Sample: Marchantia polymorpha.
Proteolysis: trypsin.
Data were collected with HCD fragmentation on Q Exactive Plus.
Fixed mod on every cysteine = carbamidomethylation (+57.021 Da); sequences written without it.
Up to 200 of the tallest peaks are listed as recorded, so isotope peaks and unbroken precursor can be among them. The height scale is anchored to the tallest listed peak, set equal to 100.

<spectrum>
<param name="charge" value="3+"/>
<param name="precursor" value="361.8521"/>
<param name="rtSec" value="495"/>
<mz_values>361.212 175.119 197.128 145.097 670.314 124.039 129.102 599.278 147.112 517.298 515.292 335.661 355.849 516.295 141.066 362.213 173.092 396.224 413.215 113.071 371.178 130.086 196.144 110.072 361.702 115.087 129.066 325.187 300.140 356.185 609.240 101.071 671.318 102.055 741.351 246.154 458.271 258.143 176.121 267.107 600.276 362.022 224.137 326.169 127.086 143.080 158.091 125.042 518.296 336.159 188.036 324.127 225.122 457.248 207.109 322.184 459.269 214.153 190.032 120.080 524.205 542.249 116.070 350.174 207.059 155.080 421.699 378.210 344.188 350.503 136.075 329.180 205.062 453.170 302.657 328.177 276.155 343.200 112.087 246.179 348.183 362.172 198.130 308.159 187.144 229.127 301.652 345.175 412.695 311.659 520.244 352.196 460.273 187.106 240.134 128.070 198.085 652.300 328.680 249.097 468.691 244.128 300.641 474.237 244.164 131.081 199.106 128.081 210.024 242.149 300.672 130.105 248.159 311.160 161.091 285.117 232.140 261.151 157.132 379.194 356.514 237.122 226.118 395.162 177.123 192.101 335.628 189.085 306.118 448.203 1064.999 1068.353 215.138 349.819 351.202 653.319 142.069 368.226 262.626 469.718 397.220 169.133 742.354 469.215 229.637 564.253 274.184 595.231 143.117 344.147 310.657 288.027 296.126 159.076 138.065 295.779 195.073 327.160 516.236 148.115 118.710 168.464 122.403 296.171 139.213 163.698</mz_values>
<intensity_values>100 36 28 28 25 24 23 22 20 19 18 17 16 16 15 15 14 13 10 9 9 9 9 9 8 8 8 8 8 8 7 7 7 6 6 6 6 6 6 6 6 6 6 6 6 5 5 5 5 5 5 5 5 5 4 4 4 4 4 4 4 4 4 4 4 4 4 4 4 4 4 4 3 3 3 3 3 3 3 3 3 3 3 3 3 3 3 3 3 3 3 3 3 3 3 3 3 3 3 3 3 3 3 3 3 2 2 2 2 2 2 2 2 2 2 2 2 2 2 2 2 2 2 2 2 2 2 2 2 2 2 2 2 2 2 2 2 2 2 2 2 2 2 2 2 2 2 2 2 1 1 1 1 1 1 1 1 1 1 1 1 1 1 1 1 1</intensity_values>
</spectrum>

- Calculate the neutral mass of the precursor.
  1082.534 Da, which is the difference m/z − 1.00728 multiplied by 3.

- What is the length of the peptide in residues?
  Peptide length = 10 residues.

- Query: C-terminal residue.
  K = lysine.

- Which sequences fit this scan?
  QLTAAGEHEK [very strong]

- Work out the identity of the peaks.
  147.112 y1, 276.155 y2, 413.215 y3, 207.109 y3++, 542.249 y4, 599.278 y5, 300.140 y5++, 670.314 y6, 335.661 y6++, 741.351 y7, 371.178 y7++, 421.699 y8++, 242.149 b2, 343.200 b3, 469.215 b9++, 129.102 y1-H2O, 130.086 y1-NH3, 258.143 y2-H2O, 262.626 y4-H2O++, 652.300 y6-H2O, 412.695 y8-H2O++, 224.137 b2-H2O, 225.122 b2-NH3, 325.187 b3-H2O, 326.169 b3-NH3, 396.224 b4-H2O, 653.319 b7-H2O, 101.071 a1, 214.153 a2, 355.849 p-H2O+++, 226.118 internal TAA-H2O, 244.128 internal TAA, 306.118 internal GEH-H2O, 324.127 internal GEH, 453.170 internal GEHE, 102.055 Imm-E, 110.072 Imm-H, 130.105 y1-H2O 13C, 148.115 y1 13C, 300.641 y5++ 13C, 356.185 p-H2O+++ 13C, 469.718 b9++ 13C, 600.276 y5 13C, 671.318 y6 13C, 742.354 y7 13C

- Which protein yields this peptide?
  Vacuolar protein 14 C-terminal Fig4-binding domain-containing protein (Mp_5g12640, A0AAF6BHN5), residues 91 to 100; the same sequence is also encoded elsewhere (other genes: 1).

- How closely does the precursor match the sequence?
  Error -1.1 ppm vs. calculated m/z 361.8525.

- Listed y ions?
  y1, y2, y3, y4, y5, y6, y7 and y8.

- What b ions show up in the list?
  b2, b3 and b9.